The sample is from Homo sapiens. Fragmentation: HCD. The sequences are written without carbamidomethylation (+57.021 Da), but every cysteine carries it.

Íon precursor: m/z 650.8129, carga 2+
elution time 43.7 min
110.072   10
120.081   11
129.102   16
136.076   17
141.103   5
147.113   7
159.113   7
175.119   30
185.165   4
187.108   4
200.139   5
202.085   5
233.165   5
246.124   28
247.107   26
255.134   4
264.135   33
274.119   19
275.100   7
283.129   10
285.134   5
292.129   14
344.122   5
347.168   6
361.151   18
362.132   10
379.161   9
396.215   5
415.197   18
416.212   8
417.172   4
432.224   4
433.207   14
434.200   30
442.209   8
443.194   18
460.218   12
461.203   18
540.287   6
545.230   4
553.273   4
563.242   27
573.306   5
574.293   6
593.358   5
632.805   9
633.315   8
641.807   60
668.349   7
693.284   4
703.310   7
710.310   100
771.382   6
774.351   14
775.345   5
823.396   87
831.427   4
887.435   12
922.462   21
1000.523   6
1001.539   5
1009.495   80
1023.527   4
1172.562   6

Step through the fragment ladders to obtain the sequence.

Taking the precursor at m/z 650.8129 with its charge of 2+, we get a neutral mass of 1299.611 Da.

The y ladder begins at 19.018 (water plus a proton) and is read from the C-terminus:
y1 175.119: +156.101 = R
y3 347.168: +172.049 = maybe D + G; order not shown
y4 434.200: +87.032 = S
y5 563.242: +129.042 = E
y6 710.310: +147.068 = F
y7 823.396: +113.086 = L/I
y8 922.462: +99.066 = V
y9 1009.495: +87.033 = S
y10 1172.562: +163.067 = Y
Remainder from the last y ion to MH+: 128.06 = Q

b ladder, starting at 1.007 for a proton, read from the N-terminus:
b2 292.129: +291.122 = maybe Q + Y; order not shown
b3 379.161: +87.032 = S

So far the sequence reads QYSVLFES[gap 172.049]R, with masses in place of the unread parts. Any L could be I.

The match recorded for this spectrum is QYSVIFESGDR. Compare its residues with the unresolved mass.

The gap of 172.049 is GD, calculated 172.048.
Its calculated mass is 1299.610 Da, and the precursor gives 1299.611.

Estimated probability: 99%
Ion assignments: 175.119 y1 | 347.168 y3 | 434.200 y4 | 563.242 y5 | 710.310 y6 | 823.396 y7 | 922.462 y8 | 1009.495 y9 | 1172.562 y10 | 292.129 b2 | 379.161 b3 | 417.172 y4-NH3 | 545.230 y5-H2O | 693.284 y6-NH3 | 274.119 b2-H2O | 275.100 b2-NH3 | 361.151 b3-H2O | 362.132 b3-NH3 | 460.218 b4-H2O | 461.203 b4-NH3 | 573.306 b5-H2O | 574.293 b5-NH3 | 264.135 a2 | 641.807 parent-H2O++ | 159.113 int(SV-CO) | 187.108 int(SV) | 120.081 immonium F | 136.076 immonium Y